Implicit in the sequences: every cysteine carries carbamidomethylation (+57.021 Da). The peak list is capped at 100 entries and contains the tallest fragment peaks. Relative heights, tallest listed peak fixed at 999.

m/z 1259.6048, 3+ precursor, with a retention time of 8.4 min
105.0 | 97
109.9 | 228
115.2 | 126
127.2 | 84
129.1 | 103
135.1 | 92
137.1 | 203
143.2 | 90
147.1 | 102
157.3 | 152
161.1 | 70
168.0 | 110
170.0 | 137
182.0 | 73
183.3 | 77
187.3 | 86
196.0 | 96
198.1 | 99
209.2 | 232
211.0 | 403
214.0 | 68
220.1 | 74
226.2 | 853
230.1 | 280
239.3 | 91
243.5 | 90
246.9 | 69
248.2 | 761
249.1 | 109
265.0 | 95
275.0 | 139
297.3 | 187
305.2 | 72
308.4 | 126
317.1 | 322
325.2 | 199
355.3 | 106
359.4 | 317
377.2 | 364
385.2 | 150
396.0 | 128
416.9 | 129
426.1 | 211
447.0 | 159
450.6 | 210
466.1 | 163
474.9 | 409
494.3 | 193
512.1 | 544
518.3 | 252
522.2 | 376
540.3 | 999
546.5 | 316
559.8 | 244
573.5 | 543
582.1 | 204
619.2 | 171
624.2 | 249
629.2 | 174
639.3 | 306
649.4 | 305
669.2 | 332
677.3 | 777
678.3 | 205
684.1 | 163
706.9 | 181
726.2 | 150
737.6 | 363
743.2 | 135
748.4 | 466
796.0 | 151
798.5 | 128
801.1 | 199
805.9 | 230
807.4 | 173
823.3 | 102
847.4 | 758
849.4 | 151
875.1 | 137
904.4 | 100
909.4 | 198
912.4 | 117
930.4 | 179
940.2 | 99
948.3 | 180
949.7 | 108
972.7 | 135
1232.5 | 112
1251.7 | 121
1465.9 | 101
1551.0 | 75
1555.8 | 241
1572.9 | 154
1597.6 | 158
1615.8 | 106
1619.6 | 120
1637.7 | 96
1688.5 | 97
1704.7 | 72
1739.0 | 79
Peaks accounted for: 147.1 (y1 +K), 248.2 (y2 +T), 377.2 (y3 +E), 540.3 (y4 +Y), 669.2 (y5 +E), 798.5 (y6 +E), 912.4 (y15^2), 1465.9 (y27^2), 1551.0 (y29^2 +AV), 677.3 (b6), 748.4 (b7 +A), 847.4 (b8 +V), 474.9 (b9^2 +T), 518.3 (b10^2 +S), 801.1 (b15^2), 849.4 (b16^2 +P), 1232.5 (b25^2), 129.1 (y1-H2O), 230.1 (y2-H2O), 909.4 (y7-H2O), 385.2 (b4-H2O), 930.4 (b9-H2O), 1619.6 (y30^2 or b31^2), 109.9 (immonium H), 678.3 (b6+i)
Matches:
1. SDVTHHAVTSQLPQVPAGAGSRPIGEQEEEEYETK | near certain
Modifications: none | Elemental formula: C160H250N46O60 | Calculated mass: 3775.7925 Da | Precursor mass error: +0.0 ppm | Intensity explained: 36% | Bond coverage: 15 of 34 | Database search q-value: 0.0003 | Observed mass: 3775.793 Da | Residues whose order the peaks leave open: S1-H6, Q11-V15, A17-G20, S21-G25, E26-E29

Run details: The digesting enzyme was trypsin. Source instrument: Orbitrap Fusion Lumos. MS2 resolution: low (0.5 m/z tolerance).